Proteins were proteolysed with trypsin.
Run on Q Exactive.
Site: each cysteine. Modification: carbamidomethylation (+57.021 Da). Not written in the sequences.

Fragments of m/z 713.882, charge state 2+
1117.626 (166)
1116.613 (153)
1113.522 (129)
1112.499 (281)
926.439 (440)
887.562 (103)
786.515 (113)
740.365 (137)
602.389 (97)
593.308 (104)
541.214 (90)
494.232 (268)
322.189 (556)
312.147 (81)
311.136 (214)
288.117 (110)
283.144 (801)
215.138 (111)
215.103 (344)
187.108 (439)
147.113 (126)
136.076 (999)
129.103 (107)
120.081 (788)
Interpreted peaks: 147.113 -> y1, 602.389 -> y5, 786.515 -> y7, 887.562 -> y8, 1116.613 -> y10, 311.136 -> b2, 129.103 -> y1-H2O, 283.144 -> a2, 215.138 -> internal TI, 288.117 -> internal DTA, 120.081 -> immonium F, 136.076 -> immonium Y, 1117.626 -> y10+i
Best candidate: YFNDTAIQTIIK (90%)
Modified residues: none
Molecular formula: C66H103N15O20
Theoretical neutral mass: 1425.7504 Da
Explained intensity: 58%
Cleavages seen: 5 of 11
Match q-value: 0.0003
From protein: phosphoglucomutase (alpha-D-glucose-1,6-bisphosphate-dependent) (PGM2, B8C140)
Order not fixed by the main ion series: Y1-F2, N3-D4, A6-I7, Q8-I11